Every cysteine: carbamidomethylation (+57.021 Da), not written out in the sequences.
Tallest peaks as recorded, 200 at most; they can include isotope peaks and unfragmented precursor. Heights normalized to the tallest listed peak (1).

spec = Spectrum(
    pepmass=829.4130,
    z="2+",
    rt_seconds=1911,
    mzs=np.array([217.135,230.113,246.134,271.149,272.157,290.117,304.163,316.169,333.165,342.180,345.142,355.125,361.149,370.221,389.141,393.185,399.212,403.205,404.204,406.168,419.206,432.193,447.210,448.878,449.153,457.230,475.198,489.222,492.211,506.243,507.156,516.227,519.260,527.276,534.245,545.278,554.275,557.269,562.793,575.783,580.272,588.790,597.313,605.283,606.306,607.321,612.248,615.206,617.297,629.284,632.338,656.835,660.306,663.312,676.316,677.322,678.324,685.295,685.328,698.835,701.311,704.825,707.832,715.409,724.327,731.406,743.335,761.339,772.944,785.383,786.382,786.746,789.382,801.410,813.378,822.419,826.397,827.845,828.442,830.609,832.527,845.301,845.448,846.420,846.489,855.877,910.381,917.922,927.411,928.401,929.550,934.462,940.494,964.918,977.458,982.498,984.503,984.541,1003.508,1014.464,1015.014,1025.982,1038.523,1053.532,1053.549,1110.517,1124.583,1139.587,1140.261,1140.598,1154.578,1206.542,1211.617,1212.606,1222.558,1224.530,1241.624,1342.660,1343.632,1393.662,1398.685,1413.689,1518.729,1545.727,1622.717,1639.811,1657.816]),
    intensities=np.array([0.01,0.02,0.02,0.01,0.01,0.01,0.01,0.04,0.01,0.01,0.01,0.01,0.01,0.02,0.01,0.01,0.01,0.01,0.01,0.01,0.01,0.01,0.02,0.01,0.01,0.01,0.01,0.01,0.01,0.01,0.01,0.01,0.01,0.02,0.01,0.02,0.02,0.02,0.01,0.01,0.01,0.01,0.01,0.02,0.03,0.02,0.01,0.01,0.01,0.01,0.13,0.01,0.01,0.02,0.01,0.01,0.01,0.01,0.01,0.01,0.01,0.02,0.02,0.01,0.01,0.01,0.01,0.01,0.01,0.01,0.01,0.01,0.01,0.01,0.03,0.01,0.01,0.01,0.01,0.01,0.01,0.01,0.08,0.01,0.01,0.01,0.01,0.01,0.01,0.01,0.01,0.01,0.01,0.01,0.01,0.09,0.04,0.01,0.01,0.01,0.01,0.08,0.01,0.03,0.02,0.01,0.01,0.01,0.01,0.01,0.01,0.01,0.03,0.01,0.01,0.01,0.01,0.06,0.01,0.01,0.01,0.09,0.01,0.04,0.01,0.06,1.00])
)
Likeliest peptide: LMAMSAAHNVLTNER
Reliability: 99%
Modified residues: none | Theoretical neutral mass: 1656.8076 Da | Mass error: +2.3 ppm | Matched intensity: 64% | Bonds covered: 11 of 14 | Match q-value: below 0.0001 | Protein: histidine kinase (CCNA_03143, A0A0H3CBI6) | Position in protein: 425-439 | Precursor neutral mass: 1656.811 Da | Residues whose order the peaks leave open: L1-M2, T12-N13, E14-R15
Peaks accounted for: 217.14 is a(2)+ | 230.11 is internal SAA | 290.12 is internal AMS | 304.16 is y(2)+ | 316.17 is b(3)+ | 345.14 is internal TNE | 447.21 is b(4)+ | 516.23 is b(5)-H2O+ | 519.26 is y(4)+ | 527.28 is y(9)++ | 534.25 is b(5)+ | 554.28 is y(10)-NH3++ | 562.79 is y(10)++ | 597.31 is y(11)-H2O++ | 605.28 is b(6)+ | 606.31 is y(11)++ | 632.34 is y(5)+ | 663.31 is y(12)-NH3++ | 676.32 is b(7)+ | 677.32 is b(7)+ M+1 | 678.32 is b(7)+ M+2 | 698.84 is y(13)-NH3++ | 731.41 is y(6)+ | 785.38 is a(8)+ | 813.38 is b(8)+ | 845.45 is y(7)+ | 910.38 is b(9)-NH3+ | 927.41 is b(9)+ | 982.50 is y(8)+ | 1053.55 is y(9)+ | 1124.58 is y(10)+ | 1139.59 is b(11)+ | 1211.62 is y(11)+ | 1342.66 is y(12)+ | 1413.69 is y(13)+ | 1657.82 is precursor+

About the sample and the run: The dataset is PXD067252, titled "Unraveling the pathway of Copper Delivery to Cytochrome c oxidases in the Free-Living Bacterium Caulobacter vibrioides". Sample origin: Caulobacter vibrioides NA1000. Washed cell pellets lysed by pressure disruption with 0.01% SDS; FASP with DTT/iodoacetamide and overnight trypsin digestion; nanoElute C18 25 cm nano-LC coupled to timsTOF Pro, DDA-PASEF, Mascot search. Digestion: trypsin. MS used: timsTOF Pro.